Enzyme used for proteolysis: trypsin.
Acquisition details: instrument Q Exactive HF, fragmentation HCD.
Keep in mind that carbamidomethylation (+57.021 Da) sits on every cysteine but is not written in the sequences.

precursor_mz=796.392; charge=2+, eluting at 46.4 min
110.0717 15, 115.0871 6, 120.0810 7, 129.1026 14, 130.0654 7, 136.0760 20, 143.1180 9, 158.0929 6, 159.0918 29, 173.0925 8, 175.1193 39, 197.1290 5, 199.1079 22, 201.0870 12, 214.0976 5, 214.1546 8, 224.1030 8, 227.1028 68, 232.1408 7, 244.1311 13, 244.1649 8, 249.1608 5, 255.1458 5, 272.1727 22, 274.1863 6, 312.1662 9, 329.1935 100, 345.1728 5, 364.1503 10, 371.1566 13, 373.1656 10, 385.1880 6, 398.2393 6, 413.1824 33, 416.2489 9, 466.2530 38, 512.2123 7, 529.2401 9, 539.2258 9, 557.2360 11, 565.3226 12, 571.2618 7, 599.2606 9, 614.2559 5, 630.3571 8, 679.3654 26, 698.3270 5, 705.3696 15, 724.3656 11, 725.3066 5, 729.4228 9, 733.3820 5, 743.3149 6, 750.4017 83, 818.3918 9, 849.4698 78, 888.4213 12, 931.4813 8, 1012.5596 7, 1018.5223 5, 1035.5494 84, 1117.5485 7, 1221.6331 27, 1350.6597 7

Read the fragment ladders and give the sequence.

Precursor (2+) at m/z 796.392: neutral mass 1590.769 Da.

Series: y; read from: C-terminus; start: water plus a proton (19.018):
y1 175.1193: +156.1015 = R
y2 232.1408: +57.0215 = G
y3 329.1935: +97.0527 = P
y4 466.2530: +137.0595 = H
y5 565.3226: +99.0696 = V
y6 679.3654: +114.0428 = N
y7 750.4017: +71.0363 = A
y8 849.4698: +99.0681 = V
y9 1035.5494: +186.0796 = W
y10 1221.6331: +186.0837 = W
y11 1350.6597: +129.0266 = E
Spacing between the final y ion and MH+: 241.12 = an unresolved gap

b ions: N-terminus first, starting mass one proton (1.007):
b? 371.1566: +370.1493 = an unresolved gap
b? 557.2360: +186.0794 = W
b? 743.3149: +186.0789 = W

These steps get as far as <241.12>EWWVANVHPGR, leaving the gaps open.

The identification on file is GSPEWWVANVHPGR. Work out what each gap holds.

The gap of 241.12 is GSP, calculated 241.106.
The whole peptide comes to 1590.769 Da, against 1590.769 measured.

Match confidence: firm
Matched peaks: 175.1193 [y_1]; 232.1408 [y_2]; 329.1935 [y_3]; 466.2530 [y_4]; 565.3226 [y_5]; 679.3654 [y_6]; 750.4017 [y_7]; 849.4698 [y_8]; 1035.5494 [y_9]; 1221.6331 [y_10]; 1350.6597 [y_11]; 724.3656 [y_12^2]; 371.1566 [b_4]; 557.2360 [b_5]; 743.3149 [b_6]; 158.0929 [y_1-17]; 312.1662 [y_3-17]; 733.3820 [y_7-17]; 1018.5223 [y_9-17]; 224.1030 [b_3-18]; 539.2258 [b_5-18]; 725.3066 [b_6-18]; 529.2401 [a_5]; 199.1079 [internal PE-28]; 227.1028 [internal PE]; 345.1728 [internal WW-28]; 373.1656 [internal WW]; 413.1824 [internal PEW]; 599.2606 [internal PEWW]; 698.3270 [internal PEWWV]; 110.0717 [imm. H]; 159.0918 [imm. W]